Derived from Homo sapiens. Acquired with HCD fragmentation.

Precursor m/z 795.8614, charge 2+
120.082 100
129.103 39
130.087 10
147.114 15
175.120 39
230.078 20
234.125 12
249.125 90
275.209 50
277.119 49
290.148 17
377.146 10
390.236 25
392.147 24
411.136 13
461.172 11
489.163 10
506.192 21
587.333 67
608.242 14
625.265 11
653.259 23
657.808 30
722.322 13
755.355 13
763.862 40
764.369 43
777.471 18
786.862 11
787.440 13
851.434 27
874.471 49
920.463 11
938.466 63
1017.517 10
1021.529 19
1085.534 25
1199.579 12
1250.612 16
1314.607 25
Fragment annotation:
147.11	y(1)
275.21	y(2)
390.24	y(3)
851.43	y(7)
938.47	y(8)
1085.53	y(9)
1199.58	y(10)
1314.61	y(11)
657.81	y(11)^2
722.32	y(12)^2
277.12	b(2)
392.15	b(3)
506.19	b(4)
653.26	b(5)
129.10	y(1)-H2O
130.09	y(1)-NH3
787.44	y(7)-CH4SO
874.47	y(8)-CH4SO
920.46	y(8)-H2O
1250.61	y(11)-CH4SO
489.16	b(4)-NH3
249.13	a(2)
625.27	a(5)
763.86	precursor-CH4SO^2
786.86	precursor-H2O^2
230.08	int. DN
377.15	int. DNF
120.08	imm(F)
764.37	precursor-CH4SO^2 13C
Ranked matches:
#1 FEDNFSSM[+15.9949]NLDKK - 0.99
PTMs: oxidation on M8
Elemental formula: C68H103N17O25S
Theoretical neutral mass: 1589.7032 Da
Share of listed intensity explained: 79%
Bond coverage: 9 of 12
Protein: Inositol polyphosphate 5-phosphatase OCRL (OCRL, Q01968)
Position in protein: 151-163
Protein's organism: Homo sapiens
Order not shown by the fragments: S7-L10